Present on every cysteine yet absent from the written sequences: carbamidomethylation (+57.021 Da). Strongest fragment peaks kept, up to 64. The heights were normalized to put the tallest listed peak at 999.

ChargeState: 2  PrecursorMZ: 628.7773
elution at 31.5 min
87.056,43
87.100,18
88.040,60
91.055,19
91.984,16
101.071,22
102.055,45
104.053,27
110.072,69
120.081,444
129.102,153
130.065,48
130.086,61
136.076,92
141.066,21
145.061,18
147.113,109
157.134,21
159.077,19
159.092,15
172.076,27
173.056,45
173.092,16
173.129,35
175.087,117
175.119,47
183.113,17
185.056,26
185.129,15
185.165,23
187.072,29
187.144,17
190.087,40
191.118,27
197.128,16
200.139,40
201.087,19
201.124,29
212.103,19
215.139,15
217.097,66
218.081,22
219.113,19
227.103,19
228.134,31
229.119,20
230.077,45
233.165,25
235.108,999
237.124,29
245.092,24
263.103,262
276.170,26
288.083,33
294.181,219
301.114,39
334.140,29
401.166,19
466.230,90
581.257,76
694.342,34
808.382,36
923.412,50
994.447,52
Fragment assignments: 147.11 -> y1+ +K, 294.18 -> y2+ +F, 466.23 -> y4+ +GD, 581.26 -> y5+ +D, 694.34 -> y6+ +L, 808.38 -> y7+ +N, 923.41 -> y8+ +D, 994.45 -> y9+ +A, 263.10 -> b2+ +DF, 334.14 -> b3+ +A, 129.10 -> y1-H2O+, 130.09 -> y1-NH3+, 276.17 -> y2-H2O+, 245.09 -> b2-H2O+, 88.04 -> a1+, 235.11 -> a2+, 145.06 -> internal DG-CO, 159.08 -> internal AD-CO, 173.06 -> internal DG, 187.07 -> internal AD, 191.12 -> internal FA-CO, 200.14 -> internal NL-CO, 201.12 -> internal LD-CO, 219.11 -> internal FA, 228.13 -> internal NL, 229.12 -> internal LD, 230.08 -> internal DN, 288.08 -> internal DGD, 301.11 -> internal ADN, 401.17 -> internal LDGD, 87.06 -> Imm-N, 120.08 -> Imm-F
Assignment: DFADNLDGDFK - 99%
PTMs: none
Formula: C55H77N13O21
Measured neutral mass: 1255.540 Da

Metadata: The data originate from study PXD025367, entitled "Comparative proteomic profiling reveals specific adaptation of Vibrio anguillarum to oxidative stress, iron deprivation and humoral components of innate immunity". The sample material stems from Vibrio anguillarum. The protein sample was treated with trypsin for digestion. Mass spectrometer: Q Exactive. Fragmentation method: HCD.